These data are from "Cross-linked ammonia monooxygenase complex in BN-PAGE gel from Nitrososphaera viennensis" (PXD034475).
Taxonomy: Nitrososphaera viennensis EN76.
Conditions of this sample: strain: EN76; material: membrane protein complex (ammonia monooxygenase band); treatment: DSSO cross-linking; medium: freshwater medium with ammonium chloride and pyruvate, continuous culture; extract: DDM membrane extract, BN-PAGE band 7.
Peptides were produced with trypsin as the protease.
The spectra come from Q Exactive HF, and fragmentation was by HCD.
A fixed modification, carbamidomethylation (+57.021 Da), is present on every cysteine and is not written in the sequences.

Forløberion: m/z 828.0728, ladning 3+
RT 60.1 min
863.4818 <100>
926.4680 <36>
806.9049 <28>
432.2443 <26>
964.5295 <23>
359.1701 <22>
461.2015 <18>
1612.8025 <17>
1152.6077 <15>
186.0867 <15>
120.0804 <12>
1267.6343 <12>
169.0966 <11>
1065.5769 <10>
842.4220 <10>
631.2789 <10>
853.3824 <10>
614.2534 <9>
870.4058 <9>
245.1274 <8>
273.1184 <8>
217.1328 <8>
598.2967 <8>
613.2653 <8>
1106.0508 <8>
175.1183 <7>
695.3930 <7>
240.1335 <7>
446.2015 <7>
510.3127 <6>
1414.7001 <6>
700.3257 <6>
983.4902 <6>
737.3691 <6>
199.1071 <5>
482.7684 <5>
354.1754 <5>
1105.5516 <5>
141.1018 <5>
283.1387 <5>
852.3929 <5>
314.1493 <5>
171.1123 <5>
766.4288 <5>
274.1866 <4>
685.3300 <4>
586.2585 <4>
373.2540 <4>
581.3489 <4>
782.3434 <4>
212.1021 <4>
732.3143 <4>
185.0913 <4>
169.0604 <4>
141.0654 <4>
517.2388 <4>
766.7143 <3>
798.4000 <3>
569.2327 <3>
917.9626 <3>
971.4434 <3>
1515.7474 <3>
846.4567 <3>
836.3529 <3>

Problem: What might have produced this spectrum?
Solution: ANSPFNPAAPTFDSTTPANAHVVR (confidence 99%)

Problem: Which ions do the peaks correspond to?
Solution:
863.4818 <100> y8
926.4680 <36> y18^2+
806.9049 <28> y15^2+
432.2443 <26> y8^2+
964.5295 <23> y9
359.1701 <22> int(PFN)
461.2015 <18> int(PTFD)
1612.8025 <17> y15
1152.6077 <15> y11
186.0867 <15> b2
120.0804 <12> F immonium
1267.6343 <12> y12
169.0966 <11> int(PA)
1065.5769 <10> y10
842.4220 <10> y16^2+
631.2789 <10> b6
853.3824 <10> b9-17
614.2534 <9> b6-17
870.4058 <9> b9
245.1274 <8> int(PF)
273.1184 <8> b3
217.1328 <8> int(PF-28)
598.2967 <8> int(PFNPAA)
613.2653 <8> b6-18
1106.0508 <8> y21^2+ 13C
175.1183 <7> y1
695.3930 <7> y6
240.1335 <7> int(PAA)
446.2015 <7> int(NSPF)
510.3127 <6> y4
1414.7001 <6> y13
700.3257 <6> ?
983.4902 <6> y19^2+
737.3691 <6> y21^3+
199.1071 <5> int(PT)
482.7684 <5> y9^2+
354.1754 <5> int(NPAA)
1105.5516 <5> y21^2+
141.1018 <5> int(PA-28)
283.1387 <5> int(NPA)
852.3929 <5> b9-18
314.1493 <5> ?
171.1123 <5> int(PT-28)
766.4288 <5> y7
274.1866 <4> y2
685.3300 <4> ?
586.2585 <4> ?
373.2540 <4> y3
581.3489 <4> y5
782.3434 <4> b8-17
212.1021 <4> int(NP)
732.3143 <4> ?
185.0913 <4> int(SP)
169.0604 <4> b2-17
141.0654 <4> ?
517.2388 <4> b5
766.7143 <3> ?
798.4000 <3> ?
569.2327 <3> ?
917.9626 <3> y18-17^2+
971.4434 <3> ?
1515.7474 <3> y14
846.4567 <3> y8-17
836.3529 <3> ?